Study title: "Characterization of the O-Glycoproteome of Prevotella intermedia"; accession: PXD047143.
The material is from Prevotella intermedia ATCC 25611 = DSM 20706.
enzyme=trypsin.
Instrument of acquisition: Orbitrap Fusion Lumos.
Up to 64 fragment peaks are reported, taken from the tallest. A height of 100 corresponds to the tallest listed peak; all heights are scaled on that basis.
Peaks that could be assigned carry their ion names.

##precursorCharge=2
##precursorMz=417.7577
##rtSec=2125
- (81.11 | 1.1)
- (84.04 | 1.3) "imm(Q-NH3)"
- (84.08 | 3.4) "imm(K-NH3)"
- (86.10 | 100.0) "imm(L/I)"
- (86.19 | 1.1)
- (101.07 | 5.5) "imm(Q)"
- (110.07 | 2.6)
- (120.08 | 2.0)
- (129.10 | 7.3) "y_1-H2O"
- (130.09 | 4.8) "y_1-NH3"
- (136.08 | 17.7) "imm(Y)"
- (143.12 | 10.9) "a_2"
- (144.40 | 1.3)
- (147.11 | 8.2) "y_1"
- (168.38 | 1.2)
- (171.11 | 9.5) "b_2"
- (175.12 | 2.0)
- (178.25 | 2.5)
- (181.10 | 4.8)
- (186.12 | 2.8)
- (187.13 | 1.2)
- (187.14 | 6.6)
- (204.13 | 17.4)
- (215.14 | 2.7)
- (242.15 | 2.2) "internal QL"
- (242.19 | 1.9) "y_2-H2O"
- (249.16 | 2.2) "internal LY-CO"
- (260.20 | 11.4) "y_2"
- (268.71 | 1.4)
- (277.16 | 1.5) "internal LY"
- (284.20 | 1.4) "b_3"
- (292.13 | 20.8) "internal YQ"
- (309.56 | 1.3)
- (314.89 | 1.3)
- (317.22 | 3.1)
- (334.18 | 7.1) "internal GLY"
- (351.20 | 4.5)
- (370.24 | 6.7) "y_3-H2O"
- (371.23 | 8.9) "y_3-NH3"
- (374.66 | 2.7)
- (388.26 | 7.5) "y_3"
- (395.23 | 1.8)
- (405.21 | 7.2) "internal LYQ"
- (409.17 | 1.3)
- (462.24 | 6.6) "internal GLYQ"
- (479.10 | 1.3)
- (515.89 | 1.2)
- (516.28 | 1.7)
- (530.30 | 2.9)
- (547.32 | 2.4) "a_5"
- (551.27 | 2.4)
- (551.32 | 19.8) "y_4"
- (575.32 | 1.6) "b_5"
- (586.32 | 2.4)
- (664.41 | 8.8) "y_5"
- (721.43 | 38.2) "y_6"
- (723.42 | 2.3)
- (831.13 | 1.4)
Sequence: LGLYQLK, 0.99
Modifications: none
Molecular formula: C40H67N9O10
Calculated mass: 833.5011 Da
Precursor mass error: -0.3 ppm
Explained intensity: 80%
Bonds covered: 6 of 6
Precursor neutral mass: 833.501 Da